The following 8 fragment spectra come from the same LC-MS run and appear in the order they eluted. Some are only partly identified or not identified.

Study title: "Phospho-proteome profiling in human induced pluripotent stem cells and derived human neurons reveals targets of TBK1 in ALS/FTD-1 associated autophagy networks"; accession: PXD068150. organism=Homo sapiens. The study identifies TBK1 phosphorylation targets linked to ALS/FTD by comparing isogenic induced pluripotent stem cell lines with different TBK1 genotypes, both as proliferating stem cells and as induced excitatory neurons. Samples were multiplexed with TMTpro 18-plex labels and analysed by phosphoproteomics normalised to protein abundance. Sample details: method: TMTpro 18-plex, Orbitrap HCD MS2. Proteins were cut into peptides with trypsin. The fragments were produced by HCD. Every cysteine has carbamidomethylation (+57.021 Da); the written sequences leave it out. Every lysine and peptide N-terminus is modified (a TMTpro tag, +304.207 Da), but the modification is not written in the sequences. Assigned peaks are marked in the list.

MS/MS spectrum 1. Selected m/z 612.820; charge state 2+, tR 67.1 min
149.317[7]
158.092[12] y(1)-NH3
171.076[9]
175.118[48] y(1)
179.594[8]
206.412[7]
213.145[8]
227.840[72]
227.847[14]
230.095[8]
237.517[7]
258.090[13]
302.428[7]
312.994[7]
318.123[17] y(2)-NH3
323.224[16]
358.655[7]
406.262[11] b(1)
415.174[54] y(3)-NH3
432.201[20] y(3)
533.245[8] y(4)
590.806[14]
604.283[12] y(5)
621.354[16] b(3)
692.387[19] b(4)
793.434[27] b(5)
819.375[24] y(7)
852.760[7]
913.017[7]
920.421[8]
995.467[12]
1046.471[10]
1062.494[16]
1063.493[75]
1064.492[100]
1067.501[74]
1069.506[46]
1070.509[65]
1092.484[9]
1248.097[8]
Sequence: TSQATPCR
Reliability: 0.99

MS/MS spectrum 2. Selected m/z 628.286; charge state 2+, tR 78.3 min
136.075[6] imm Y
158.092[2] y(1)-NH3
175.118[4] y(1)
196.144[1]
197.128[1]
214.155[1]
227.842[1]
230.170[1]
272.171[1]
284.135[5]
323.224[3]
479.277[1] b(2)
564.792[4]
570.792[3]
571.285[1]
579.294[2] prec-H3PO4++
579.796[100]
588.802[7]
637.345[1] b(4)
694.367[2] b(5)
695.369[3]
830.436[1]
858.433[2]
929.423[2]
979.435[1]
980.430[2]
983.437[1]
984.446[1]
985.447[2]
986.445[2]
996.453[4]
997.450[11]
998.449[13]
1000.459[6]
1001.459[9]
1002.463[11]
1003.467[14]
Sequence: SSASGYGS(ph)R
Reliability: 0.55
Close rivals: SSASGY(ph)GSR (0.35)
The site of the modification is ambiguous.

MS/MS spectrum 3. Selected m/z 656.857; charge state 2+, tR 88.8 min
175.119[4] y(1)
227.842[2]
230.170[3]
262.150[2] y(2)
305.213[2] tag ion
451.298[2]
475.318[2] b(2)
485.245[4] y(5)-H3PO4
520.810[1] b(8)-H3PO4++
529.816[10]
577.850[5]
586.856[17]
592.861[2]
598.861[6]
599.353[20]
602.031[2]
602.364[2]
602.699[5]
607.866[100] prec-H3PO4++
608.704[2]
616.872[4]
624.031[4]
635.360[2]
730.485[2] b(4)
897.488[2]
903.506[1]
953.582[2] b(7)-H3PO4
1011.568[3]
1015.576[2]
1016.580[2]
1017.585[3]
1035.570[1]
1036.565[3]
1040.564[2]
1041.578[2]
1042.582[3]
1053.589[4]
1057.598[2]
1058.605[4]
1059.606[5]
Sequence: GLVRPGS(ph)SR
Reliability: 0.95

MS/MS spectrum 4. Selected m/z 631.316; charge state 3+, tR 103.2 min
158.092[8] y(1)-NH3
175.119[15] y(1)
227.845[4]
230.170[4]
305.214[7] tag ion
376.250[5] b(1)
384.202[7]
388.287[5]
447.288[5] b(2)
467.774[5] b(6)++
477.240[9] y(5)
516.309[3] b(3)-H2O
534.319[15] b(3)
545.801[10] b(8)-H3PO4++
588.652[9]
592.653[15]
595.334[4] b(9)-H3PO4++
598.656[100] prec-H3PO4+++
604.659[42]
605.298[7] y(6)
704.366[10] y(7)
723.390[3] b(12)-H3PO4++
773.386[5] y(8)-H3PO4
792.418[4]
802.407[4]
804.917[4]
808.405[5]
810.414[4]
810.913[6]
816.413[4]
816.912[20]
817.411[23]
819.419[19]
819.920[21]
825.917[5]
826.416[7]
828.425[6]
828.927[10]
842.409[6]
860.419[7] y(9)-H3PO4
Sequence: AASPFRSS(ph)VQGASSR
Reliability: 0.85
Close rivals: AASPFRS(ph)SVQGASSR (0.10)
The site of the modification is ambiguous.

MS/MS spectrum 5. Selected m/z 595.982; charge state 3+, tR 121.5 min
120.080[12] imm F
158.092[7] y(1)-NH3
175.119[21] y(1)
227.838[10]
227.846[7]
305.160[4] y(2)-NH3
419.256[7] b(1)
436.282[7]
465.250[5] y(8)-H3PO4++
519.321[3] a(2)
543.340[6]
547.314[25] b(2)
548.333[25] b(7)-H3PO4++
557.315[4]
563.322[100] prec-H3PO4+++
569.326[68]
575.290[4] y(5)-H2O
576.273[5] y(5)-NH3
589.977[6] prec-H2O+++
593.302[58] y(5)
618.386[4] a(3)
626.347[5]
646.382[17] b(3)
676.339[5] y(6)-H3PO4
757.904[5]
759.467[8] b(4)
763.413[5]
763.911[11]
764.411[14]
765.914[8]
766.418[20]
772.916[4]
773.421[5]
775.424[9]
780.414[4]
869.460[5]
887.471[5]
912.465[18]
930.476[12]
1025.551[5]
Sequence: NQVIPRT(ph)PSSFR
Reliability: 0.99

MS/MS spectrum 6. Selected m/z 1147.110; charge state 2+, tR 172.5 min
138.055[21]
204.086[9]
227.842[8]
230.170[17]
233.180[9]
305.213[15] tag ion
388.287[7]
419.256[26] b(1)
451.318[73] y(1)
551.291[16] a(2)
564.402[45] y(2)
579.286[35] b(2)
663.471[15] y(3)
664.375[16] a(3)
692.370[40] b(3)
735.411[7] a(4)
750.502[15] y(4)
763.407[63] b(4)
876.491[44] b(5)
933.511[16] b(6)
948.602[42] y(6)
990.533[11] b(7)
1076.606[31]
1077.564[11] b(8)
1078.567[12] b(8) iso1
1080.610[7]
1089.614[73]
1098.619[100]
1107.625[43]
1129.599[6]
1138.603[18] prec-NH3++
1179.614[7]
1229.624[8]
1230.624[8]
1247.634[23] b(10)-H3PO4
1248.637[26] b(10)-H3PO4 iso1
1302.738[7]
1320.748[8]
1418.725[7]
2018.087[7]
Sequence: NCLALGGSTS(ph)PTSVIK
Reliability: 0.90
Close rivals: NCLALGGST(ph)SPTSVIK (0.05)
The site of the modification is ambiguous.

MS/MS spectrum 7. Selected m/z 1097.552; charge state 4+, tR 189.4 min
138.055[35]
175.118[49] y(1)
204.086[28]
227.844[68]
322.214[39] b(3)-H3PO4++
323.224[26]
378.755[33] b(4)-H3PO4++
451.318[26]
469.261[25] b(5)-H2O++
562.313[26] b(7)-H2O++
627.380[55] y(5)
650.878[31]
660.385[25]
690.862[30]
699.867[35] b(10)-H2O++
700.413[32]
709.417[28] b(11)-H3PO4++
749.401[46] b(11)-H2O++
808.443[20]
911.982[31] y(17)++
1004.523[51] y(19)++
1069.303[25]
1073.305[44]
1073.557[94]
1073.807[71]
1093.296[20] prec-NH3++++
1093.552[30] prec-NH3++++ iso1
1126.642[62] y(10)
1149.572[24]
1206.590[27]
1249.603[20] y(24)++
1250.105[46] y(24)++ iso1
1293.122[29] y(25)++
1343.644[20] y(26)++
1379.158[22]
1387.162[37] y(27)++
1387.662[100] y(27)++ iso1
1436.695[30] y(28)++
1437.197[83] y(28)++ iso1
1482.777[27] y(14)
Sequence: RLS(ph)ITSVTSSVVSTSSNSSDNAPSRPGSDGSILEPLLER
Reliability: 0.85
Close rivals: none of these (0.15)

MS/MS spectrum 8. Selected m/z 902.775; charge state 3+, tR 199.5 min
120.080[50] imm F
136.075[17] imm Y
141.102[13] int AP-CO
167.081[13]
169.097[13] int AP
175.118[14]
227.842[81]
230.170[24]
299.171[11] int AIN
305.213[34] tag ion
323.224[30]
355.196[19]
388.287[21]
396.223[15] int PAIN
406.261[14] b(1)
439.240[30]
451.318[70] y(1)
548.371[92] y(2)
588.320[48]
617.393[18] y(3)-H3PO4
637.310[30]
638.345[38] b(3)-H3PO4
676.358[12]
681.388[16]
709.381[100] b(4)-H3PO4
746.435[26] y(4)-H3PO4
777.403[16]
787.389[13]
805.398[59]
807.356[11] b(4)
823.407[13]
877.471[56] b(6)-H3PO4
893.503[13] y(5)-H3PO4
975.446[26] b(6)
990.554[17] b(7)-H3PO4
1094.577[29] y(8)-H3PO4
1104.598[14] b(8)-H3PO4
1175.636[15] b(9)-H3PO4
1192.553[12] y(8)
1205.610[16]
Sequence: TYS(ph)APAINAIQGGSFES(ph)PK
Reliability: 0.98